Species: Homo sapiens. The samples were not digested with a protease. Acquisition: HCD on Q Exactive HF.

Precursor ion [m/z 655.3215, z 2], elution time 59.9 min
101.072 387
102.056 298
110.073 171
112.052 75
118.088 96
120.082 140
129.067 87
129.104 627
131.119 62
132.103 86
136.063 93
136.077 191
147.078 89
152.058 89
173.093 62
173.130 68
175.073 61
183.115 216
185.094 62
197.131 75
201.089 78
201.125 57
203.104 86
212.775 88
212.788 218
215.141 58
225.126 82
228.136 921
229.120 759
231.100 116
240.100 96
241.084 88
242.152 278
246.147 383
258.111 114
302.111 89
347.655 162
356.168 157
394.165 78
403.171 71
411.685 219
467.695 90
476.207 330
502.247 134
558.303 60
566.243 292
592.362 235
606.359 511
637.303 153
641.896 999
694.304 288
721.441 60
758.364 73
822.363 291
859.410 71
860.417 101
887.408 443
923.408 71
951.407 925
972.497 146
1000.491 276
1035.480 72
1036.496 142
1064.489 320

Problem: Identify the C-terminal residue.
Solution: That is valine (V).

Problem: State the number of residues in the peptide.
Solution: 10 residues.

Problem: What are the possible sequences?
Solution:
1. RM(+15.99)FDQQEIQV [confident, 99%]

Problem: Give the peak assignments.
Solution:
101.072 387 imm. Q
102.056 298 imm. E
110.073 171 none
112.052 75 none
118.088 96 y1
120.082 140 imm. F
129.067 87 none
129.104 627 none
131.119 62 none
132.103 86 none
136.063 93 none
136.077 191 none
147.078 89 none
152.058 89 none
173.093 62 none
173.130 68 none
175.073 61 none
183.115 216 none
185.094 62 none
197.131 75 none
201.089 78 none
201.125 57 none
203.104 86 none
212.775 88 none
212.788 218 none
215.141 58 none
225.126 82 none
228.136 921 y2-H2O
229.120 759 y2-NH3
231.100 116 none
240.100 96 none
241.084 88 none
242.152 278 none
246.147 383 y2
258.111 114 none
302.111 89 none
347.655 162 b5 2+
356.168 157 none
394.165 78 none
403.171 71 b6-NH3 2+
411.685 219 b6 2+
467.695 90 b7-NH3 2+
476.207 330 b7 2+
502.247 134 b4-CH4SO
558.303 60 none
566.243 292 b4
592.362 235 none
606.359 511 none
637.303 153 none
641.896 999 none
694.304 288 b5
721.441 60 none
758.364 73 b6-CH4SO
822.363 291 b6
859.410 71 none
860.417 101 none
887.408 443 b7-CH4SO
923.408 71 a7
951.407 925 b7
972.497 146 none
1000.491 276 b8-CH4SO
1035.480 72 none
1036.496 142 a8
1064.489 320 b8

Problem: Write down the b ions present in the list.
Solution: b4, b5, b6, b7 and b8.

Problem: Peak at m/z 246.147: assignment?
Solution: For m/z 246.147, the assignment is y2: the last 2 residues (QV), charge 1+.

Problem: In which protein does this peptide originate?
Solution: Ubiquitin-protein ligase E3C (UBE3C, Q15386), residues 953 to 962.

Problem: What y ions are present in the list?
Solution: y1 and y2.